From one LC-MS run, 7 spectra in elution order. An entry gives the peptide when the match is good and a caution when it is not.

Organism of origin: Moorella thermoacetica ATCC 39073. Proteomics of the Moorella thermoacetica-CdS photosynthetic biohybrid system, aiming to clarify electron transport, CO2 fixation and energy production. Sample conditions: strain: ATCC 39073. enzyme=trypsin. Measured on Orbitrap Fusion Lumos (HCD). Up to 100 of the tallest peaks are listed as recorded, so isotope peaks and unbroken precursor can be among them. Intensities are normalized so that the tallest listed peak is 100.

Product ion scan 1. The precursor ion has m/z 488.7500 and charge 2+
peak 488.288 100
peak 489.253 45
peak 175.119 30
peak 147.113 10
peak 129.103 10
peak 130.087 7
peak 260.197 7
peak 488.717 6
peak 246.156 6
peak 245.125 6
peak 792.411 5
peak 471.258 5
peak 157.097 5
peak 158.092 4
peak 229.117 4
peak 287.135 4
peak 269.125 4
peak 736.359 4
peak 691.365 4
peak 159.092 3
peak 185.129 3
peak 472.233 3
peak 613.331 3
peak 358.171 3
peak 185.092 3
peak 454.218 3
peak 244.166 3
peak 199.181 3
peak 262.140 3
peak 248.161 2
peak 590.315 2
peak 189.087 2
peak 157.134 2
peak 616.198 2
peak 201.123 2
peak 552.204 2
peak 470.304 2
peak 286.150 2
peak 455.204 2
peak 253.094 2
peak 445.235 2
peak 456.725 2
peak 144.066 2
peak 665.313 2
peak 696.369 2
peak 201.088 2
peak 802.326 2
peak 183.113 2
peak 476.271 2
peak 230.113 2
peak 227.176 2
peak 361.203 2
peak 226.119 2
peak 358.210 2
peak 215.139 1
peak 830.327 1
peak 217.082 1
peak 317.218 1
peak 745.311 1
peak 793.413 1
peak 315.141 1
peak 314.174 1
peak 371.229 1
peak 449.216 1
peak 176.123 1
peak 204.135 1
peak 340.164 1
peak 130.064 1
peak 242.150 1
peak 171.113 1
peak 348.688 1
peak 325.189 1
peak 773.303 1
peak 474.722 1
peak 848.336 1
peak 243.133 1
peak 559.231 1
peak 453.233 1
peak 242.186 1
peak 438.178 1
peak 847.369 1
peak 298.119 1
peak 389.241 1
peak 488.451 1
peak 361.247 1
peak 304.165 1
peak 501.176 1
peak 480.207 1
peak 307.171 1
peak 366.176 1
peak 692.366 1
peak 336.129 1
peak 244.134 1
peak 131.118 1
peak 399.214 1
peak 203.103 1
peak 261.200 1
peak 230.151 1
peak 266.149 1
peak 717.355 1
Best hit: SPTTTQVDK (confidence 95%)
Mass error: -1.9 ppm
Measured neutral mass: 975.485 Da
Ion assignments:
147.113 y1
262.140 y2
590.315 y5
691.365 y6
792.411 y7
445.235 y8++
185.092 b2
129.103 y1-H2O
130.087 y1-NH3
471.258 y4-H2O
157.097 a2
692.366 y6 13C
793.413 y7 13C
Probable second peptide in the scan: DTM(ox)HDLTK, 2+, precursor 488.72. Ions: b2 217.082, y2 248.161, y3 361.247, y4 476.271, b4 501.176, y5 613.331

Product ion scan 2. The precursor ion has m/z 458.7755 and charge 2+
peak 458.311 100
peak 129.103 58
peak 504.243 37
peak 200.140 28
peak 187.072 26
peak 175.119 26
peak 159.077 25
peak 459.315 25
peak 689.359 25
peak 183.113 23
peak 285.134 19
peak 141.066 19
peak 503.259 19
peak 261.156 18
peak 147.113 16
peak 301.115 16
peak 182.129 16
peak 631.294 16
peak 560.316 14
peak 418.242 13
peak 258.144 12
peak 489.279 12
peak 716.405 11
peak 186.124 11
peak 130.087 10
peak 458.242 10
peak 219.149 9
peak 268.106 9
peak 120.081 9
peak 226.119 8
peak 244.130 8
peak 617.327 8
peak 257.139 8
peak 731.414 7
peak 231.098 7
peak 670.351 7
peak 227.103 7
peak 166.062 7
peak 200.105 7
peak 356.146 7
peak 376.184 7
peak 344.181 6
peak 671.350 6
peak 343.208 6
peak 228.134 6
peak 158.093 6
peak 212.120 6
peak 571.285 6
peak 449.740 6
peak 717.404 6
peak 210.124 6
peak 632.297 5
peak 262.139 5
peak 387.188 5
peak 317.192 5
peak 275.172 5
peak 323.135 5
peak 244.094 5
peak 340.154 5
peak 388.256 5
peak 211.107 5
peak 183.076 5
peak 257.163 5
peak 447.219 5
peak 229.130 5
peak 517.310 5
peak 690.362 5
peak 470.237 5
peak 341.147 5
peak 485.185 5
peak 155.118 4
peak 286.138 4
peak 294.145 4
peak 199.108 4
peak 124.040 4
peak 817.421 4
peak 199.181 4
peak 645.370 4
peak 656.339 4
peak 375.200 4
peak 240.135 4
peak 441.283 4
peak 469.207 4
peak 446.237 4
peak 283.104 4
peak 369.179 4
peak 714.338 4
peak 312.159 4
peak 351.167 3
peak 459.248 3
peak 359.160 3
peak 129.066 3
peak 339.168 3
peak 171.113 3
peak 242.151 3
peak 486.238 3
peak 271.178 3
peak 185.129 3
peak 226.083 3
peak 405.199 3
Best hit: GKTEILQK (confidence 55%); or anything else (confidence 45%)
Measured neutral mass: 915.536 Da
Ion assignments:
147.113 y1
275.172 y2
388.256 y3
186.124 b2
129.103 y1-H2O
130.087 y1-NH3
257.163 y2-H2O
258.144 y2-NH3
Probable second peptide in the scan: QVEAATAAR, 2+, precursor 458.75. Ions: y1 175.119, b2 228.134, y3 317.192, y4 418.242, y5 489.279, y6 560.316, y7 689.359

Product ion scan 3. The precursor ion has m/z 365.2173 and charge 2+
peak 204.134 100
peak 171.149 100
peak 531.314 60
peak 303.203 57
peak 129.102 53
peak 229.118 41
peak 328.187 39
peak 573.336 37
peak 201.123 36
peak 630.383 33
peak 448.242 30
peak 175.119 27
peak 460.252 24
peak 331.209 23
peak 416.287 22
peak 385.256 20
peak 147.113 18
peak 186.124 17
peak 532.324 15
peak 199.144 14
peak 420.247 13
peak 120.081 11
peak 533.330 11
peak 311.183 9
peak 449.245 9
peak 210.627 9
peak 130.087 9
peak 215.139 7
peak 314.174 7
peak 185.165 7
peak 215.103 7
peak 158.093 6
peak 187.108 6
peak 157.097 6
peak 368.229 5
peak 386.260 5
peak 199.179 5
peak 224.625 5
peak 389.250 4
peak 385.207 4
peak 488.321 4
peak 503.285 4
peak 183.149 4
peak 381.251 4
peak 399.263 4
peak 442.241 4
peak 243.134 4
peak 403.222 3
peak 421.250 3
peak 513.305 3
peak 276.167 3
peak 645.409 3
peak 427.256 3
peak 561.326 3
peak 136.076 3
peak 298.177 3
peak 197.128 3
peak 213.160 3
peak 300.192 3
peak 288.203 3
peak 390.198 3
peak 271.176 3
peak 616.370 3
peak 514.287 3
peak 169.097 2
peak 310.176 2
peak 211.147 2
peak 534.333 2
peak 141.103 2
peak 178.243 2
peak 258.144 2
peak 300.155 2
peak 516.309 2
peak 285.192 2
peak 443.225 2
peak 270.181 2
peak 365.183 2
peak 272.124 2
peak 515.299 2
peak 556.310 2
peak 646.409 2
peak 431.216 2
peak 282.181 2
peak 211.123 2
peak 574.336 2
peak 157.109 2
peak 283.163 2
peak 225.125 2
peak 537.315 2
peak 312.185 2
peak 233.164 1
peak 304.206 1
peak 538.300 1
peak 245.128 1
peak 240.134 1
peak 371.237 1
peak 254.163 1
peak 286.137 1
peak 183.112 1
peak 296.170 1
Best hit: GVLEGVR (confidence 35%); or anything else (confidence 65%)
Measured neutral mass: 728.420 Da
Ion assignments:
175.119 y1
331.209 y3
460.252 y4
573.336 y5
157.097 b2
270.181 b3
157.109 y1-H2O
158.093 y1-NH3
442.241 y4-H2O
443.225 y4-NH3
556.310 y5-NH3
129.102 a2
300.155 internal LEG
574.336 y5 13C
Probable second peptide in the scan: VVDLVGK, 2+, precursor 365.23. Ions: y1 147.113, b2 199.144, y2 204.134, y3 303.203, b3 314.174, y4 416.287, b4 427.256, y5 531.314, y6 630.383

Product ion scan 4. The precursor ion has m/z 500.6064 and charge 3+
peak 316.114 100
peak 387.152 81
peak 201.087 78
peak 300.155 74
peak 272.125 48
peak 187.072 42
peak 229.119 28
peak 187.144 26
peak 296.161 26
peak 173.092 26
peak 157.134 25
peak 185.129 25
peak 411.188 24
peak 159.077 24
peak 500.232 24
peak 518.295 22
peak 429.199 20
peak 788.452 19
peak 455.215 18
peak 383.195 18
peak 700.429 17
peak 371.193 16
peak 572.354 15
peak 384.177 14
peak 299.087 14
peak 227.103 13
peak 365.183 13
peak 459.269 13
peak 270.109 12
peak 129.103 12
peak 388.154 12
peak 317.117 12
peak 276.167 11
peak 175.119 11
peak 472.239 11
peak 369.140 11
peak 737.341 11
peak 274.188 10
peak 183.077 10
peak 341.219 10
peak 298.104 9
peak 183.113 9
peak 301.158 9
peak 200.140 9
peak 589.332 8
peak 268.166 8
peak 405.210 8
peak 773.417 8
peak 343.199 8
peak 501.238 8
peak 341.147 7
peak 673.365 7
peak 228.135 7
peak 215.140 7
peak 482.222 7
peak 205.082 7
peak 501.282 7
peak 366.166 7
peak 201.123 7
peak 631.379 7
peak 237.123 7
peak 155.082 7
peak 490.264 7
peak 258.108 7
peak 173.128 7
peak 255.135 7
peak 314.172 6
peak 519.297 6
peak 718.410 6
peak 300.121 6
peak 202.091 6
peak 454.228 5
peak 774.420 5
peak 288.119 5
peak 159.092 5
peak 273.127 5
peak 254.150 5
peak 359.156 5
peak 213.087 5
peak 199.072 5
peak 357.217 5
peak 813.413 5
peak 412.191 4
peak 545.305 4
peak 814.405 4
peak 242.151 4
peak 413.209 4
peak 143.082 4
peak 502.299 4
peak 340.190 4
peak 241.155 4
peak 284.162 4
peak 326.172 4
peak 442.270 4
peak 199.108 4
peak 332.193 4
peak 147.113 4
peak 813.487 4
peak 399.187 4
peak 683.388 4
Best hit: VKVDPNESILETR (confidence 90%)
Mass error: -1.2 ppm
Measured neutral mass: 1498.797 Da
Ion assignments:
175.119 y1
276.167 y2
405.210 y3
518.295 y4
631.379 y5
718.410 y6
442.270 b4
383.195 b7-NH3++
519.297 y4 13C

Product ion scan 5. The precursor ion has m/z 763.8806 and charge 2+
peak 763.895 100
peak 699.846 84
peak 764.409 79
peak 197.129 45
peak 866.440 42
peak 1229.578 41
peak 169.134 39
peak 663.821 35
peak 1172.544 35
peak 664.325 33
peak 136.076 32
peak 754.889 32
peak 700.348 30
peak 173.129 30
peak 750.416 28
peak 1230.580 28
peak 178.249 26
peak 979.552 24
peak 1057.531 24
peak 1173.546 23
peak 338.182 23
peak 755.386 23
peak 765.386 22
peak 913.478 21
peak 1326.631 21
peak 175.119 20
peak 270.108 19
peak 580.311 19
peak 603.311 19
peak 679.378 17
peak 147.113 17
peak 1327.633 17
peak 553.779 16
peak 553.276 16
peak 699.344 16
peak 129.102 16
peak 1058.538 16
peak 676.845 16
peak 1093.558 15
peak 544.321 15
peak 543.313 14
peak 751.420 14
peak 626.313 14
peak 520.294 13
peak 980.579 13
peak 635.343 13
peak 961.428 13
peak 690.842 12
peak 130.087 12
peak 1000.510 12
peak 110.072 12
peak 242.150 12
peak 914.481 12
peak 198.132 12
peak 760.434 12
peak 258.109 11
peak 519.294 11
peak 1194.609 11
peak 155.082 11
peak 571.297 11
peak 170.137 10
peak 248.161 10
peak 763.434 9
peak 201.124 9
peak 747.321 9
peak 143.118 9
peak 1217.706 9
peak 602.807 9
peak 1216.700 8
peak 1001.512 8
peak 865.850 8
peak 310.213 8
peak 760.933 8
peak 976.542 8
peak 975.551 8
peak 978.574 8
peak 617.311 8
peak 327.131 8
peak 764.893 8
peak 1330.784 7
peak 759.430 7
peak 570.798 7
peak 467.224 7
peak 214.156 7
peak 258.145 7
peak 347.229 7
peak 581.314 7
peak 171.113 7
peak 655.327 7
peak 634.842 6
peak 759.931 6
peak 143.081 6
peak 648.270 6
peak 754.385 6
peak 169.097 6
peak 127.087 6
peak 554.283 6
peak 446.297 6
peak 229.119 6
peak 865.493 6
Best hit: no confident match
Measured neutral mass: 1525.747 Da

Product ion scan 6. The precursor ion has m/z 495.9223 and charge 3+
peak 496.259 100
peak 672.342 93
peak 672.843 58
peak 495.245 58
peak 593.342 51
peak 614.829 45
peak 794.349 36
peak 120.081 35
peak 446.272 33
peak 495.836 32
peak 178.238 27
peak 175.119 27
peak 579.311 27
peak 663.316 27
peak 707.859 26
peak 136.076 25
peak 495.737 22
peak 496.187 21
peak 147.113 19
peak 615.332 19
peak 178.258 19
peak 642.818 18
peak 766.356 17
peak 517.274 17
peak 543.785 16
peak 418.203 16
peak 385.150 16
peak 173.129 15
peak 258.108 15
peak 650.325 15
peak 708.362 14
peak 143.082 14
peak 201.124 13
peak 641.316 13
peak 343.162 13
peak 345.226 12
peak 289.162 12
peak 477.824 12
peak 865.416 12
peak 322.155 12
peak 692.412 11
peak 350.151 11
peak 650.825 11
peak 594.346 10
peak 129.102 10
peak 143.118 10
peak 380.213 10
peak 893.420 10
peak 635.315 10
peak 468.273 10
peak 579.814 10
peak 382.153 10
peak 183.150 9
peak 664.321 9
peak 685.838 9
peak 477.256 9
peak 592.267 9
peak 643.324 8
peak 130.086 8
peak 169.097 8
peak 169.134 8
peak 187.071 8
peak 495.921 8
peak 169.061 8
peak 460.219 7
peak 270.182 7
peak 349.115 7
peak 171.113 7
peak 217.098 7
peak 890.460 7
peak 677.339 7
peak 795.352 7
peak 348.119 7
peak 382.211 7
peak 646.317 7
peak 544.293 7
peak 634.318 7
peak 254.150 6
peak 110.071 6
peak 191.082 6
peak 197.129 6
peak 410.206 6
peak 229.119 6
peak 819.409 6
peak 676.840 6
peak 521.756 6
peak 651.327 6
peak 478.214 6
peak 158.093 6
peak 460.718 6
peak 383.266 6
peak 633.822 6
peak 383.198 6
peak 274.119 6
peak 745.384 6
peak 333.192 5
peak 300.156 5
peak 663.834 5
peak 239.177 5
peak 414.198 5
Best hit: no peptide assigned
Measured neutral mass: 1484.745 Da

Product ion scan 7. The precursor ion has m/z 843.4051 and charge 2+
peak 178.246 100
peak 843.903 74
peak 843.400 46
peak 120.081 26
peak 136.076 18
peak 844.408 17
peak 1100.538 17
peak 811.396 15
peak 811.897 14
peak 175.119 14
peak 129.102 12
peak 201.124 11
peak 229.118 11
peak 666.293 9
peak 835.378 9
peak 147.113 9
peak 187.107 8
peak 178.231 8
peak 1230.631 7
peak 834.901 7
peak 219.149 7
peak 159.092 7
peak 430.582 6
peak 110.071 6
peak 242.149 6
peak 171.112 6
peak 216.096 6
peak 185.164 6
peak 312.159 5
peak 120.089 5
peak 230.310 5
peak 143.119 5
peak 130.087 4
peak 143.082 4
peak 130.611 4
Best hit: no confident match
Measured neutral mass: 1684.796 Da